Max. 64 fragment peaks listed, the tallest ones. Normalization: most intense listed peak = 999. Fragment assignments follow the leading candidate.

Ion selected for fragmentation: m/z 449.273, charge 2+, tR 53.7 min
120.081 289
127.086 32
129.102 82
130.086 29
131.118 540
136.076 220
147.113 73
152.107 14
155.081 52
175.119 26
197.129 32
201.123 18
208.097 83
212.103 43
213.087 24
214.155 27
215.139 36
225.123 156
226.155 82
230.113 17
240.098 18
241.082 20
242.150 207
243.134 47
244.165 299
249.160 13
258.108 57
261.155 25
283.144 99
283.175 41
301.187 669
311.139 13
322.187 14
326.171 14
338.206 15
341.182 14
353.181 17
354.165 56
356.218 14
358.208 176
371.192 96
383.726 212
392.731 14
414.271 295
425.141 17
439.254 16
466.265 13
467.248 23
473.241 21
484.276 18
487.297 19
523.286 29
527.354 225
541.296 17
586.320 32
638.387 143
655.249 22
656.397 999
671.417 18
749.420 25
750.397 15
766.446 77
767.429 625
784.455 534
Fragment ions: 147.11 y1 +K; 244.17 y2 +P; 301.19 y3 +G; 414.27 y4 +L; 527.35 y5 +L; 656.40 y6 +E; 784.46 y7 +Q; 392.73 y7^2+; 242.15 b2 +LQ; 371.19 b3 +E; 484.28 b4 +L; 129.10 y1-H2O; 130.09 y1-NH3; 226.16 y2-H2O; 283.18 y3-H2O; 638.39 y6-H2O; 766.45 y7-H2O; 767.43 y7-NH3; 383.73 y7-H2O^2+; 225.12 b2-NH3; 353.18 b3-H2O; 354.17 b3-NH3; 466.27 b4-H2O; 467.25 b4-NH3; 214.16 a2; 127.09 int(GP-CO); 155.08 int(GP); 215.14 int(EL-CO); 230.11 int(QE-CO); 240.10 int(QE-H2O); 243.13 int(EL); 258.11 int(QE); 338.21 int(ELL-H2O); 356.22 int(ELL)
Plausible peptides:
1. LQELLGPK | 99%
PTMs: none; Elemental formula: C41H72N10O12; Calculated mass: 896.5331 Da; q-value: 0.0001; Order not fixed by the main ion series: none

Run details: In terms of species, the sample is from Marchantia polymorpha. The digesting enzyme was trypsin. Instrument = Orbitrap Exploris 480; fragmentation = HCD.